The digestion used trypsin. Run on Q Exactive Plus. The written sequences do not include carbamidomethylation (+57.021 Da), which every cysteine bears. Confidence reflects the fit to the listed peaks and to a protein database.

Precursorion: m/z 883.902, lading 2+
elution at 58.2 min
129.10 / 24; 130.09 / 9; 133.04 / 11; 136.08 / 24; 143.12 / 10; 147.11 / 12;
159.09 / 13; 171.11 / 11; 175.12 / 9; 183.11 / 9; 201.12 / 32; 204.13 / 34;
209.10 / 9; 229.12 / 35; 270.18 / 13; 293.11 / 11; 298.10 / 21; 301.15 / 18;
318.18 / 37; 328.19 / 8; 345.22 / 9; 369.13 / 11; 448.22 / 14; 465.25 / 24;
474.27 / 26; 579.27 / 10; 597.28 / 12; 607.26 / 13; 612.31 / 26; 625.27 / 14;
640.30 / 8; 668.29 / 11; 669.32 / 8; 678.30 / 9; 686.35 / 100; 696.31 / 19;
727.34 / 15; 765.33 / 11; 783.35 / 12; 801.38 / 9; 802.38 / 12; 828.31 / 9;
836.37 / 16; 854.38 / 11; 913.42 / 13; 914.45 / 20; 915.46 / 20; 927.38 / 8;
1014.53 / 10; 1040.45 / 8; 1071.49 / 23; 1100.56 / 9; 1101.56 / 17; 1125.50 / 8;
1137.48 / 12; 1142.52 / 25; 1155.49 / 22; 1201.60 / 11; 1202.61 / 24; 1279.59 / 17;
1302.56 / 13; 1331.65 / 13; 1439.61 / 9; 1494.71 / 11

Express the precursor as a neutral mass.
Taking the proton mass 1.00728 off the m/z and then multiplying by 2 gives 1765.789 Da.

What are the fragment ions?
* 147.11 = y1
* 204.13 = y2
* 318.18 = y3
* 465.25 = y4
* 612.31 = y5
* 727.34 = y6
* 913.42 = y7
* 1071.49 = y9
* 1142.52 = y10
* 1279.59 = y11
* 640.30 = y11^2
* 1439.61 = y12
* 229.12 = b2
* 328.19 = b3
* 625.27 = b5
* 696.31 = b6
* 783.35 = b7
* 854.38 = b8
* 1040.45 = b9
* 1155.49 = b10
* 1302.56 = b11
* 129.10 = y1-18
* 130.09 = y1-17
* 301.15 = y3-17
* 448.22 = y4-17
* 1125.50 = y10-17
* 607.26 = b5-18
* 678.30 = b6-18
* 765.33 = b7-18
* 836.37 = b8-18
* 1137.48 = b10-18
* 201.12 = a2
* 597.28 = a5
* 209.10 = internal-HA
* 298.10 = internal-CH
* 369.13 = internal-CHA
* 133.04 = immonium C(cam)
* 159.09 = immonium W

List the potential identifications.
EVVCHASAWDFFNGK (prob. 99%)